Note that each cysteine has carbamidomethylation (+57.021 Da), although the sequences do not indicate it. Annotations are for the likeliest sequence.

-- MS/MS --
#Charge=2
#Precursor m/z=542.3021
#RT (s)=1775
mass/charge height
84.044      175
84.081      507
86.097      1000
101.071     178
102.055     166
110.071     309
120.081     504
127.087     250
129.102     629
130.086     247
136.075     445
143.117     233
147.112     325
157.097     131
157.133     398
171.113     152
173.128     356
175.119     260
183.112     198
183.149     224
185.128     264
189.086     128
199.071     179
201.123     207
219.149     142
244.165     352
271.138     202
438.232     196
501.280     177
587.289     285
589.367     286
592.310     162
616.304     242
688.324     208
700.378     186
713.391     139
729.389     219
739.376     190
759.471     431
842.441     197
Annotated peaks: 147.11 (y(1)), 587.29 (y(5)), 700.38 (y(6)), 157.10 (b(2)), 271.14 (b(3)), 130.09 (y(1)-NH3), 129.10 (a(2)), 84.08 (imm. K-NH3), 86.10 (imm. L/I), 110.07 (imm. H)
Interpretation: VGNLLHTAMK [very high]
PTMs: none; Formula: C47H82N14O13S; Share of listed intensity explained: 34%; Backbone bonds with an ion: 5 of 9; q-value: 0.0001; From protein: Alpha-2-macroglobulin-like protein 1 (A2ML1, A8K2U0); Residues: 1079-1088; Species: Homo sapiens; Cleavage: one end was not made by the enzyme; Order not shown by the fragments: V1-G2, H6-M9

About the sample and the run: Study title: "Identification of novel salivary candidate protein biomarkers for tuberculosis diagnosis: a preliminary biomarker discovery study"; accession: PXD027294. Sampled organism(s): Homo sapiens. Sample details: material: saliva. The proteins had been digested by trypsin. Instrument: Q Exactive (fragmentation by HCD).